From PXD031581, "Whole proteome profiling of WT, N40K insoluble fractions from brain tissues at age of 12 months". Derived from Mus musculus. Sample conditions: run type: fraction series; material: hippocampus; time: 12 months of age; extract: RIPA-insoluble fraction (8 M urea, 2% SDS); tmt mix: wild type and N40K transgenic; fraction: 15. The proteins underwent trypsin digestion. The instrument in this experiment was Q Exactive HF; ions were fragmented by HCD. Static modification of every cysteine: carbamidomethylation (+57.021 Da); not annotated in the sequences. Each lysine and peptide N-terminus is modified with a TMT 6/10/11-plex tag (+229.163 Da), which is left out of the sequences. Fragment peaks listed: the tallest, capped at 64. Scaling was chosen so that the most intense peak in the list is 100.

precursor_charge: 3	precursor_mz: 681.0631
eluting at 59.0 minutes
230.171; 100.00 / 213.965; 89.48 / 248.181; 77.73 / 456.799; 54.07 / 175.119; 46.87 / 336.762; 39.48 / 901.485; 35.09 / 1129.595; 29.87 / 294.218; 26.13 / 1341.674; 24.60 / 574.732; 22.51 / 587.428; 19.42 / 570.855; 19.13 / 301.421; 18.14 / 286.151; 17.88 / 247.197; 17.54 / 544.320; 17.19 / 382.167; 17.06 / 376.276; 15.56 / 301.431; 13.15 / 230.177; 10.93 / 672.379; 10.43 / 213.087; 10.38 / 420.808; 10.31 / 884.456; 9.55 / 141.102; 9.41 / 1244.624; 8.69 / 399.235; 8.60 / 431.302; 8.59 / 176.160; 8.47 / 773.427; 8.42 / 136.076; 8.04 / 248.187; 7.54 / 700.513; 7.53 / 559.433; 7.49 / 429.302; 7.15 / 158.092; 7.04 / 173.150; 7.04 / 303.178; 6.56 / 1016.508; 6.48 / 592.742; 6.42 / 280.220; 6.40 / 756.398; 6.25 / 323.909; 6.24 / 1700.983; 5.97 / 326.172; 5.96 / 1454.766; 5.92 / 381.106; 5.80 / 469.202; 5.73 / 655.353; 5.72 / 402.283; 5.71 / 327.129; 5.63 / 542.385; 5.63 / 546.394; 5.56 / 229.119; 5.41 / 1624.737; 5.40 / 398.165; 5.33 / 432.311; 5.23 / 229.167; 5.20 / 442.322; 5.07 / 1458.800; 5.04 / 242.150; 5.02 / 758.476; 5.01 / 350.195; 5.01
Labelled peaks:
y1 +R: 175.119
y2 +Q: 303.178
y5 +GAL: 544.320
y6 +Q: 672.379
y7 +T: 773.427
y8 +Q: 901.485
y9 +D: 1016.508
y10 +L: 1129.595
y11 +D: 1244.624
y12 +P: 1341.674
y13 +L: 1454.766
b1 +K: 587.428
b1^2+: 294.218
b2 +L: 700.513
b4^2+ +PD: 456.799
b6^2+ +LD: 570.855
y1-NH3: 158.092
y2-NH3: 286.151
y3-NH3: 399.235
y6-NH3: 655.353
y7-NH3: 756.398
y8-NH3: 884.456
a1: 559.433
GAL internal: 242.150
LPD internal: 326.172
whole tag: 230.171
Best candidate: KLPDLDQTQGALQR, probable
Formula: C83[13C]8H155N23[15N]2O27
Calculated mass: 2040.1733 Da
Protein match: WD repeat-containing protein 74 (Wdr74, Q8VCG3)
Neutral mass: 2040.167 Da
Order not shown by the fragments: G10-L12